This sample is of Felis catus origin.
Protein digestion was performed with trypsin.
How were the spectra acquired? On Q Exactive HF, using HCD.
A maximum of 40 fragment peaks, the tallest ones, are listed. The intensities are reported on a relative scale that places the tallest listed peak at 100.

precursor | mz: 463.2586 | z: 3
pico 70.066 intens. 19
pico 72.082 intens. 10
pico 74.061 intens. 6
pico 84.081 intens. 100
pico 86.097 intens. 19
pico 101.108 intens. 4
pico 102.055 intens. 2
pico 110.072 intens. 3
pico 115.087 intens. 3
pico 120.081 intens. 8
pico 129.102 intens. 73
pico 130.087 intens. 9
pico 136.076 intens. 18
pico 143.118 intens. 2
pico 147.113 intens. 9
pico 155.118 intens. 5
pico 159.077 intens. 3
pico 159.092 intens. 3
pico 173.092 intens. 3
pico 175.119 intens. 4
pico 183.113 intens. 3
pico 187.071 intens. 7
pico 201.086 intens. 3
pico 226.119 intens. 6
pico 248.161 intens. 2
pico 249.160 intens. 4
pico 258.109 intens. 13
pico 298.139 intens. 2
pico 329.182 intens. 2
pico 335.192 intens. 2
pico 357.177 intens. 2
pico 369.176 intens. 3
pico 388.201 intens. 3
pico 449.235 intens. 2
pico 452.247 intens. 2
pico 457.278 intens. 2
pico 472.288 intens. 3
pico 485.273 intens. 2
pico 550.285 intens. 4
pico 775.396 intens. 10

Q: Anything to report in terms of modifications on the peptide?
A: No, none.

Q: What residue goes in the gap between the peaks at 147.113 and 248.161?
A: The distance between the peaks is 101.048, which fits the residue mass of threonine (T), 101.048.

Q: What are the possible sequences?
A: KADAVKPQTNSTK (confidence 99%)

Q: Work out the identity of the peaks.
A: 84.081 is immonium K-NH3, 129.102 is y1-H2O+, 70.066 is immonium P, 258.109 is int ADA, 72.082 is immonium V, 775.396 is y7+, 130.087 is y1-NH3+, 147.113 is y1+, 74.061 is y1++, 550.285 is y5+, 101.108 is a1+, 388.201 is y7++, 369.176 is b4-NH3+, 183.113 is b2-NH3+, 159.092 is y3-H2O++, 248.161 is y2+, 357.177 is int ADAV, 457.278 is a5+, 485.273 is b5+, 335.192 is y3+, 298.139 is b3-NH3+, 452.247 is y8++, 449.235 is y4+

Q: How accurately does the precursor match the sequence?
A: theoretical_mz=463.2562; error=+5.2 ppm.

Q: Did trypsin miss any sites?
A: The sequence shows 1: after K1.

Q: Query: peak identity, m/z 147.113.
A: The ion observed at m/z 147.113 is y1+. It represents the last residue (K), charge 1+.

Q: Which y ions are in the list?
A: y1, y2, y3, y4, y5, y7 and y8.